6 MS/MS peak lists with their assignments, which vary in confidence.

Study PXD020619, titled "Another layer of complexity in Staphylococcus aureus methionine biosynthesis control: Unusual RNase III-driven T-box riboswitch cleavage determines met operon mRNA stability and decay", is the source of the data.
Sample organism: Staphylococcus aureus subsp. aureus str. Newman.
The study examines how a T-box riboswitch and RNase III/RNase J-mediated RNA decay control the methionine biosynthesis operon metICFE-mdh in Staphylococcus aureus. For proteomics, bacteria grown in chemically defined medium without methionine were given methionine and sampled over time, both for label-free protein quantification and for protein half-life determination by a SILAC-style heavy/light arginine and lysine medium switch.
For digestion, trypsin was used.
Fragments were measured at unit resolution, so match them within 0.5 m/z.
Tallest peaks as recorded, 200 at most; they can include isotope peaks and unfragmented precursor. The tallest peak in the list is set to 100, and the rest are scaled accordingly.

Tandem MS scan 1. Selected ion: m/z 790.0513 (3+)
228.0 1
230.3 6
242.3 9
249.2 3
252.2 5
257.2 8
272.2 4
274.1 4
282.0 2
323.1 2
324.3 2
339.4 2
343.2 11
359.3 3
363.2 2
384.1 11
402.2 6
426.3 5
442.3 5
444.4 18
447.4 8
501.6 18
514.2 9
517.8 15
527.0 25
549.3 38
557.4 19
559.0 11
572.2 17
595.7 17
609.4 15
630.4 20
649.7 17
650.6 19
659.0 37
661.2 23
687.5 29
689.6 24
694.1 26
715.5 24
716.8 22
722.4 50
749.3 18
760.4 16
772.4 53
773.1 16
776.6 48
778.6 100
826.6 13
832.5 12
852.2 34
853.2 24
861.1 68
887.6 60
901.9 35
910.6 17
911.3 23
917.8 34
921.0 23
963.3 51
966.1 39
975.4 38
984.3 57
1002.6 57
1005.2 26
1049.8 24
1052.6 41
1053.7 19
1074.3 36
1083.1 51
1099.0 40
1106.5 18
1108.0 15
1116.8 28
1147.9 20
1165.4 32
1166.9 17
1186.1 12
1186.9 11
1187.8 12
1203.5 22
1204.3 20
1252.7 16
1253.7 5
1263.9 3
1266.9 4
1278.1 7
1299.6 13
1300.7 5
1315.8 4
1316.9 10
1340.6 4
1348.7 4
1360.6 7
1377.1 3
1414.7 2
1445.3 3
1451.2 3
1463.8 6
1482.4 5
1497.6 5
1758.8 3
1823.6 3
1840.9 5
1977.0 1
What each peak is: 242.3 y2, 274.1 b3, 343.2 y3, 384.1 b4-H2O, 402.2 b4, 426.3 y4-H2O, 444.4 y4, 527.0 b9++, 549.3 b5, 557.4 y5, 559.0 y10++, 630.4 b6-H2O, 659.0 y12++, 715.5 y13++, 776.6 b7, 852.2 y15-H2O++, 861.1 y15++, 887.6 y8, 910.6 y16++, 963.3 b17++, 984.3 y17++, 1002.6 y9, 1052.6 b9, 1053.7 b9 M+1, 1099.0 b20-H2O++, 1108.0 b20++, 1116.8 y10, 1203.5 y11, 1252.7 b11, 1253.7 b11 M+1, 1316.9 y12, 1348.7 b12-H2O, 1463.8 b13-H2O
Rank 1: DASQFVQYLLSNDTDNLTTSK(+8)
Reliability: 99%
Alternative assignments: none found
Monoisotopic mass: 2367.1321 Da
Error: -0.0 ppm
Protein: Aminomethyltransferase (gcvT, A6QH81)
Location: 64-84
Measured neutral mass: 2367.132 Da
Order not shown by the fragments: D1-S3, T14-N16

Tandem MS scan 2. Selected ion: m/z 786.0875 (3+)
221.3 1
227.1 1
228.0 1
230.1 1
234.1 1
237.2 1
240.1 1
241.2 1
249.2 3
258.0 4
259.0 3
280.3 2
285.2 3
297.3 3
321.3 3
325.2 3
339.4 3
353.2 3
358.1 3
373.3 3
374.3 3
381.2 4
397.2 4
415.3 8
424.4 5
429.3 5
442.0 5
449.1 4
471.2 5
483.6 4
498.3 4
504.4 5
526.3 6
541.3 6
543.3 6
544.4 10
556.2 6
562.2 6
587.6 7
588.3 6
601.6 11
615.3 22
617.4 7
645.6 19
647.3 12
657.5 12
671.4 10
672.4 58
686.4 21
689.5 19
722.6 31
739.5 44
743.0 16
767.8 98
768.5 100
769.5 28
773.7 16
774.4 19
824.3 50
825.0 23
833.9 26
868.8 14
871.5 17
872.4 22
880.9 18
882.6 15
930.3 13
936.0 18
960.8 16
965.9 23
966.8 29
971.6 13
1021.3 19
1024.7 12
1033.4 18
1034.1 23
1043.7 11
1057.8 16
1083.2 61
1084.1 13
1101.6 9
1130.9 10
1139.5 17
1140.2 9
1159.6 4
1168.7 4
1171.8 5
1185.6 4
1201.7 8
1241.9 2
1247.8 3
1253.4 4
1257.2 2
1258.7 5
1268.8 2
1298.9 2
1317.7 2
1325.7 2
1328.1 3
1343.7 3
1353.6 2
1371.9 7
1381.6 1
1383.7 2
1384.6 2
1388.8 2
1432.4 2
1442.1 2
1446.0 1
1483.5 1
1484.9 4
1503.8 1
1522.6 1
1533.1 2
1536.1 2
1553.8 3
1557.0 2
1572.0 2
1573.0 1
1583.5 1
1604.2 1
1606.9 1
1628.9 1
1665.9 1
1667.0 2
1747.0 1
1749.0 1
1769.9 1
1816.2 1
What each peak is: 373.3 b4, 397.2 y3-H2O, 415.3 y3, 504.4 b5, 526.3 y4-H2O, 544.4 y4, 601.6 b12++, 615.3 y5, 617.4 b6, 672.4 y6, 686.4 b14++, 743.0 b15++, 768.5 y7-NH3, 769.5 y7-NH3 M+1, 833.9 b17-H2O++, 871.5 b18++, 872.4 y8, 971.6 b20++, 1021.3 b21++, 1201.7 b12, 1258.7 b13, 1371.9 b14, 1484.9 b15, 1553.8 b16-H2O
Rank 1: VSGEMLESALIAGLISIGAEVMR(+10)
Reliability: 99%
Alternative assignments: none found
Monoisotopic mass: 2355.2417 Da
Error: -0.4 ppm
Protein: Phosphoglucosamine mutase (glmM, A6QJ02)
Location: 53-75
Measured neutral mass: 2355.241 Da
Order not shown by the fragments: V1-E4, E7-A12, S16-I17, M22-R23

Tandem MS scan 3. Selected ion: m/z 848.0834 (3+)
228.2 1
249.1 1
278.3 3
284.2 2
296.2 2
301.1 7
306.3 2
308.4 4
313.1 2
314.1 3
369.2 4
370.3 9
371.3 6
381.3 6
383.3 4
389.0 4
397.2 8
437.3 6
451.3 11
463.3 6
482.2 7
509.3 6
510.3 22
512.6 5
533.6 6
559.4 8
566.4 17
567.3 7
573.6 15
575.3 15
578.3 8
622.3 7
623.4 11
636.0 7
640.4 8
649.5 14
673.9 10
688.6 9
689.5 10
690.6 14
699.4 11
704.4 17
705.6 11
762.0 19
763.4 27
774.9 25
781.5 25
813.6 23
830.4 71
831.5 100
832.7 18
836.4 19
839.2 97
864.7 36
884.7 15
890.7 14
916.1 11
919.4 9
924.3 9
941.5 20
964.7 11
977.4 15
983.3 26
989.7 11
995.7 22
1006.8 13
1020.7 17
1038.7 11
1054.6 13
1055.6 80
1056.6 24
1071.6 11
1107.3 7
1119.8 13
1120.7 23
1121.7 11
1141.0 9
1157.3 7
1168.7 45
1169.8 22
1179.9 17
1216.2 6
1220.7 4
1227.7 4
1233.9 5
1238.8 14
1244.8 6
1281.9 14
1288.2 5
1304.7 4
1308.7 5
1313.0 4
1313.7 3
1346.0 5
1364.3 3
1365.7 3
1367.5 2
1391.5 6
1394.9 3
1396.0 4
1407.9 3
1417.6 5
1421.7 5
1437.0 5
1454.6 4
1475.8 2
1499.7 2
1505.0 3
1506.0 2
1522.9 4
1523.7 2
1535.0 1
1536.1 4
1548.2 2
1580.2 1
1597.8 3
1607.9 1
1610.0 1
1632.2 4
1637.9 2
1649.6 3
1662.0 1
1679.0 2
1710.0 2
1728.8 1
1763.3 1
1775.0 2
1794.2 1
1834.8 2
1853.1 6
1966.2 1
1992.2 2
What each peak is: 463.3 y3, 573.6 b6, 578.3 y4, 649.5 y5, 704.4 b7, 762.0 b14++, 763.4 y6, 774.9 y14++, 781.5 b15-H2O++, 864.7 y7, 890.7 b17++, 983.3 b19++, 995.7 b9, 1020.7 y9, 1179.9 b22++ or b11, 1308.7 b12, 1505.0 b14-H2O, 1522.9 b14, 1523.7 b14 M+1, 1580.2 b15, 1679.0 b16
Rank 1: AGLFLAMQYPSEITGVTNADFMR(+10)
Reliability: 99%
Alternative assignments: none found
Monoisotopic mass: 2541.2271 Da
Error: +0.5 ppm
Protein: FeS assembly ATPase SufC (sufC, A0A0H3K7Q2)
Location: 81-103
Measured neutral mass: 2541.228 Da
Order not shown by the fragments: A1-A6, Q8-Y9, P10-E12, I13-T14, F21-R23

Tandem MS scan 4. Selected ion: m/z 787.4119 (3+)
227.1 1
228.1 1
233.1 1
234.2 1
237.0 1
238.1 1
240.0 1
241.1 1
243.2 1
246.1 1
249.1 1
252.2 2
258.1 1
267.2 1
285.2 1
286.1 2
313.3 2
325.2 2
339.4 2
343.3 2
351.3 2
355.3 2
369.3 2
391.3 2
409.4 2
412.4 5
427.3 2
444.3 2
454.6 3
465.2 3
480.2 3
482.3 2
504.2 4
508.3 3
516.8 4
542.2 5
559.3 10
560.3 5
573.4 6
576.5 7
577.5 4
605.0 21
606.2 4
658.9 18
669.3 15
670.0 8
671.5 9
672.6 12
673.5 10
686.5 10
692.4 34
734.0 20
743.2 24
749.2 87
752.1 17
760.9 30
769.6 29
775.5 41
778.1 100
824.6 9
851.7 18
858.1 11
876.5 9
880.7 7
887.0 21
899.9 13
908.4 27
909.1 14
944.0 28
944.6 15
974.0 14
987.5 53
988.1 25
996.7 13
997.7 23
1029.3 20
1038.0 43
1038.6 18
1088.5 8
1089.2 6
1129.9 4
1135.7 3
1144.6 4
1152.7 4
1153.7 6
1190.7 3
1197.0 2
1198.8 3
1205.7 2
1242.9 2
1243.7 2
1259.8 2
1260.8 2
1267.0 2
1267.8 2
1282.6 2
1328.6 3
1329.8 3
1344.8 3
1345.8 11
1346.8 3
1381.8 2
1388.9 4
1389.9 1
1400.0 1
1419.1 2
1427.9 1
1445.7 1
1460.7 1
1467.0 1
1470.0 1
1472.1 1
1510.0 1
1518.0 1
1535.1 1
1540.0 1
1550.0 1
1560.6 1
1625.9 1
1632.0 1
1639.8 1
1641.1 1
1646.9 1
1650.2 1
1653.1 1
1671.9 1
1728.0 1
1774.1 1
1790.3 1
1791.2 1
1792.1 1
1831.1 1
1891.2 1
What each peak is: 286.1 b3, 369.3 b4-H2O, 576.5 y10++, 605.0 y11++, 658.9 y18+++, 669.3 y12++, 671.5 y5, 686.5 y19-H2O+++, 692.4 y19+++, 734.0 y13++ or b15++, 743.2 y21-H2O+++, 749.2 y21+++, 851.7 y15++, 876.5 b9-H2O or y7-H2O, 899.9 y16-H2O++ or y16-NH3++, 908.4 y16++, 944.0 y17++, 987.5 y18++, 1029.3 y19-H2O++, 1038.0 y19++, 1088.5 b21++, 1152.7 b11, 1190.7 y11-H2O
Rank 1: DGLTSANK(+8)VEEGGLSGR(+10)PLFER(+10)
Reliability: 99%
Alternative assignments: none found
Monoisotopic mass: 2359.2126 Da
Error: +0.5 ppm
Protein: Dihydroorotate dehydrogenase (quinone) (pyrD, A0A0H3KAP8)
Location: 251-272
Measured neutral mass: 2359.214 Da
Order not shown by the fragments: G2-L3, K8-E10, G13-R17, P18-E21

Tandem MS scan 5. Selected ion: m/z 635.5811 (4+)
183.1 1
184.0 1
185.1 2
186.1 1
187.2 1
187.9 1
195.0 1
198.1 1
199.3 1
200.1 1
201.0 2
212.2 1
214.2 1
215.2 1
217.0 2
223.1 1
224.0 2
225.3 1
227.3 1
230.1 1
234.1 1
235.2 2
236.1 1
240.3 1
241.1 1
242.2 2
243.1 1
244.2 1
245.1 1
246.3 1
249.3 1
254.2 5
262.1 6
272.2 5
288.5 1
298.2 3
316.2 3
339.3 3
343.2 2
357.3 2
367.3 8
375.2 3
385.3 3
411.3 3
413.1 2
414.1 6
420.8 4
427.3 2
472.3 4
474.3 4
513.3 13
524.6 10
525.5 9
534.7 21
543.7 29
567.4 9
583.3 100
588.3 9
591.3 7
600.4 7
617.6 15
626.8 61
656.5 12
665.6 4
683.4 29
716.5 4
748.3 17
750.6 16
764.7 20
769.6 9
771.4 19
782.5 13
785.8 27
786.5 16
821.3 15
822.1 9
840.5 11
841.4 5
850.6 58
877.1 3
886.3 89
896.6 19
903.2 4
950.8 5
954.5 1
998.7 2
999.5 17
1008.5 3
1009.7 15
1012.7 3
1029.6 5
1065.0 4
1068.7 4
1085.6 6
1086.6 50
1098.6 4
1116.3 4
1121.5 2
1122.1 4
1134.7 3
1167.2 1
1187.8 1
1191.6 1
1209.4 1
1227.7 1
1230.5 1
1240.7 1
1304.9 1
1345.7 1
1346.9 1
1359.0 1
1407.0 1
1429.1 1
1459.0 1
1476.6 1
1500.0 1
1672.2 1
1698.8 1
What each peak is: 185.1 y1, 242.2 b2, 298.2 y2, 385.3 y6++, 411.3 y3, 420.8 y7++, 524.6 b13+++, 567.4 b14+++, 588.3 b5-H2O, 683.4 y17+++, 748.3 b19+++, 750.6 b12++, 769.6 y6, 785.8 b13++ or b20+++, 840.5 y7, 841.4 y7 M+1, 850.6 b14++, 877.1 b15-H2O++, 886.3 b15++, 950.8 b16++, 1065.0 b18++
Rank 1: LQNHLIQLR(+10)EDEAEAEDNLLR(+10)
Reliability: 99%
Alternative assignments: none found
Monoisotopic mass: 2538.2941 Da
Error: +0.5 ppm
Protein: Septation ring formation regulator EzrA (ezrA, A6QHQ1)
Location: 402-422
Measured neutral mass: 2538.295 Da
Order not shown by the fragments: L1-Q2, N3-H4, L5-E12, D17-N18

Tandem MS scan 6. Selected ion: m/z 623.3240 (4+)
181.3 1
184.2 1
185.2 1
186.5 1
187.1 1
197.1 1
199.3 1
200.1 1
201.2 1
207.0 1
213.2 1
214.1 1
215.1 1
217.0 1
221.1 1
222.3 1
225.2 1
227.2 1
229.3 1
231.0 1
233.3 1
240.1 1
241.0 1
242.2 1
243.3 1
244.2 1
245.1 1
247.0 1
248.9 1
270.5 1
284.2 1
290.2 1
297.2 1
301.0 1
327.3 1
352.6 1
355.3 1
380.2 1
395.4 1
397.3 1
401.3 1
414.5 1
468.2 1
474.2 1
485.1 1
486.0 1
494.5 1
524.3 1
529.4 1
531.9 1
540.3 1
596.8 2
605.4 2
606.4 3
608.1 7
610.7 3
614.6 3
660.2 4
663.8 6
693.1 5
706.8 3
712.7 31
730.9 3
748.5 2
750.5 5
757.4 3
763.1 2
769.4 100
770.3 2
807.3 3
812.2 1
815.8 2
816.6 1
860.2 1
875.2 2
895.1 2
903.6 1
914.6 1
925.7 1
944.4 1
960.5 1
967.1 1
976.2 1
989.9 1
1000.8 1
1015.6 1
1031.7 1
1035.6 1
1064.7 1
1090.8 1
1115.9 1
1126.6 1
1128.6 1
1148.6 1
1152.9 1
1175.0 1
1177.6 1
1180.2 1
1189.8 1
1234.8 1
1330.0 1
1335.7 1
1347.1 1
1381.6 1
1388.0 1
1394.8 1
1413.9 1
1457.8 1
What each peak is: 663.8 y17+++, 706.8 y18-H2O+++, 712.7 y18+++, 750.5 y19+++, 769.4 y20+++ or b21+++, 807.3 y21+++
Rank 1: ALGIFTVSDHILR(+10)DEATTPEER(+10)
Reliability: 80%
Alternative assignments: none found
Measured neutral mass: 2489.267 Da